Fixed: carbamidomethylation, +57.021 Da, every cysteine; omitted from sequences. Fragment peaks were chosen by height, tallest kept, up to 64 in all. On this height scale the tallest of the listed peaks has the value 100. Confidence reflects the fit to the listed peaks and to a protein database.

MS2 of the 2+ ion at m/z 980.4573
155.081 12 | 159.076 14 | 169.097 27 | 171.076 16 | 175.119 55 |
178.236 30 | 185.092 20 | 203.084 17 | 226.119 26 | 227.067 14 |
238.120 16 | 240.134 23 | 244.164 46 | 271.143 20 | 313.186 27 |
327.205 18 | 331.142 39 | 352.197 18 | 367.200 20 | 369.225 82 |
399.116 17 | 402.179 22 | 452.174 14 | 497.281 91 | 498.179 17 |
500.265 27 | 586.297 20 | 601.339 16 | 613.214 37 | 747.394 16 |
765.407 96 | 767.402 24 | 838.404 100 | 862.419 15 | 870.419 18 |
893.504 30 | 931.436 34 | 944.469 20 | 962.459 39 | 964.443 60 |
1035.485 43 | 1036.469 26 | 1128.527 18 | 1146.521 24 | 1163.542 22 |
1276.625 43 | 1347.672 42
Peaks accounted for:
m/z 175.119: y1
m/z 369.225: y3
m/z 497.281: y5
m/z 838.404: y8
m/z 203.084: b2
m/z 331.142: b3
m/z 402.179: b4
m/z 586.297: b6
m/z 352.197: y3-NH3
m/z 964.443: y10-H3PO4
m/z 1035.485: y11-H3PO4
m/z 1163.542: y12-H3PO4
m/z 1276.625: y13-H3PO4
m/z 1347.672: y14-H3PO4
m/z 169.097: AP internal
m/z 226.119: GAP internal
m/z 313.186: QAL internal
First choice: MAQALALQAGS[Phospho]PEDGAPPR 99%
Modified residues: phosphorylation on S11; Chemical formula: C79H131N24O30PS; Theoretical neutral mass: 1958.8921 Da; Precursor mass error: +4.0 ppm; Bonds covered: 8 of 18; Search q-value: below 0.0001; Measured neutral mass: 1958.900 Da; Order taken from the database: M1-A2, L5-A6, L7-S11, P12-D14, G15-A16

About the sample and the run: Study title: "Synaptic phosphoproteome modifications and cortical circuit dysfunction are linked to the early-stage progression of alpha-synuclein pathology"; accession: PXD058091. The analysed material came from Mus musculus. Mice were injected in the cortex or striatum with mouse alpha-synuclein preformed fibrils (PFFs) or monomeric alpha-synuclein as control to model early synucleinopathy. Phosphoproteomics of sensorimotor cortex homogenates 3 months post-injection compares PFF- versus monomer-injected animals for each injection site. Proteins were subjected to digestion with trypsin. Instrument: Orbitrap Fusion Lumos (fragmentation by HCD).